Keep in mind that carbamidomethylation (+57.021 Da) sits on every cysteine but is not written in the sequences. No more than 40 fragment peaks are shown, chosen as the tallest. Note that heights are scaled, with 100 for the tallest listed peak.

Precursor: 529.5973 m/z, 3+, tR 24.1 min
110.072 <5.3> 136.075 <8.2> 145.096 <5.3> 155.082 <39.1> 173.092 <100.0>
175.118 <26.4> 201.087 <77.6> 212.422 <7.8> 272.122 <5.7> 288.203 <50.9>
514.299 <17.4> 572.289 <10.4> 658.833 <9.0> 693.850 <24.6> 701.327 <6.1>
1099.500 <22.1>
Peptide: AEATASGAEREPEIR (fairly high, 90%)
Error: +0.3 ppm
Intensity explained: 75%
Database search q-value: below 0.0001
Identified fragments: a2 (173.092); y1 (175.118); b2 (201.087); b3 (272.122); y2 (288.203); y4 (514.299); y10(2+) (572.289); y13(2+) (693.850)

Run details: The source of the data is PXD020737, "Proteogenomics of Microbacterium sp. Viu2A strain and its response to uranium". Derived from Microbacterium sp. Sample details: strain: Viu2A. The digestion used trypsin. Spectrometer: Q Exactive HF.